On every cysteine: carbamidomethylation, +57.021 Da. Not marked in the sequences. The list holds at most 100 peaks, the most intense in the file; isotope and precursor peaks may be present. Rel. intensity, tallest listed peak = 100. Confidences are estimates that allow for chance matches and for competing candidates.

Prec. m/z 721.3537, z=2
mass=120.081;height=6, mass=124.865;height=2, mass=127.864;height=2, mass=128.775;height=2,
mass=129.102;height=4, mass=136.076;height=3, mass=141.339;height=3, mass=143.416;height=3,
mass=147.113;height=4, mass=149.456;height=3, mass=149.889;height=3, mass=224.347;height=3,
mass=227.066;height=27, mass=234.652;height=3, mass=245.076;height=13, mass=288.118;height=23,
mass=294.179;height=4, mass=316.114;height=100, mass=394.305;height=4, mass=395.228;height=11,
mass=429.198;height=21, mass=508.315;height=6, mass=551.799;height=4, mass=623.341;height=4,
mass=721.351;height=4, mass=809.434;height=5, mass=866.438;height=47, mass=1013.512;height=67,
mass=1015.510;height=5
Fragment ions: y1+ = 147.113 | y2+ = 294.179 | y3+ = 395.228 | y4+ = 508.315 | y5+ = 623.341 | y7+ = 866.438 | y8+ = 1013.512 | b2+ = 245.076 | b3+ = 316.114 | b4+ = 429.198 | y1-H2O+ = 129.102 | b2-H2O+ = 227.066 | a3+ = 288.118 | precursor++ = 721.351 | immonium F = 120.081
Likeliest peptide: [Acetyl]-SDALFGWDLTFK
Match probability: 99%
Alternative assignments: none in contention
Elemental formula: C69H96N14O20
Theoretical neutral mass: 1440.6925 Da
Precursor neutral mass: 1440.693 Da

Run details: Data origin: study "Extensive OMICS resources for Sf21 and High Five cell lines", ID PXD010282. The study covers Spodoptera frugiperda and Trichoplusia ni. The sample: strain: High Five; material: cells; extract: tryptic peptides, high pH reversed-phase prefractionated; method: MaxQuant Andromeda peak list, HCD FTMS. For digestion, trypsin was used. Fragment m/z values are singly charged equivalents where a charge could be assigned, and as recorded otherwise.